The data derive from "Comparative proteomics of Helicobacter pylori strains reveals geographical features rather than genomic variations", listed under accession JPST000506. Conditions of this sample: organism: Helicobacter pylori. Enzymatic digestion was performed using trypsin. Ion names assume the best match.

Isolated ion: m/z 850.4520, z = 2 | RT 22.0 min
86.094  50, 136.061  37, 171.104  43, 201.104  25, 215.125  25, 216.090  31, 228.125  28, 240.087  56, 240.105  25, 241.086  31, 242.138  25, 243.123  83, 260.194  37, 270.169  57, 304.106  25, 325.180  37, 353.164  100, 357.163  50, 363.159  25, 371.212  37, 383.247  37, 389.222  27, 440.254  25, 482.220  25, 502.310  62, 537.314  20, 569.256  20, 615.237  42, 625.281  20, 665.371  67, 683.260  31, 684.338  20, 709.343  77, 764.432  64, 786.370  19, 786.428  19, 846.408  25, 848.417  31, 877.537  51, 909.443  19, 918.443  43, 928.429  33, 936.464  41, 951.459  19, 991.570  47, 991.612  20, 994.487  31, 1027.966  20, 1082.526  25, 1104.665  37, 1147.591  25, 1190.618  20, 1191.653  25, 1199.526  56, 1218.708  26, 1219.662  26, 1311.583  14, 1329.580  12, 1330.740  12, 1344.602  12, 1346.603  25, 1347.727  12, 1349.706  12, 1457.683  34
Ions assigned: 86.094 Imm-L/I, 260.194 y2, 325.180 a3, 482.220 b4, 502.310 y4, 665.371 y11-H2O²⁺, 709.343 b6, 786.428 y13-NH3²⁺, 877.537 y7, 918.443 b8-H2O, 936.464 b8, 991.570 y8, 1104.665 y9, 1218.708 y10, 1330.740 y11-NH3, 1347.727 y11
Peptide: (pyro)-QQLENLNIVYLELK (0.99)
Formula: C78H126N18O24
Precursor mass error: -17.5 ppm
Matched intensity: 30%
Cleavages seen: 8 of 13
Residues the ladder does not order: Q1-L3, V9-Y10, L11-E12, L13-K14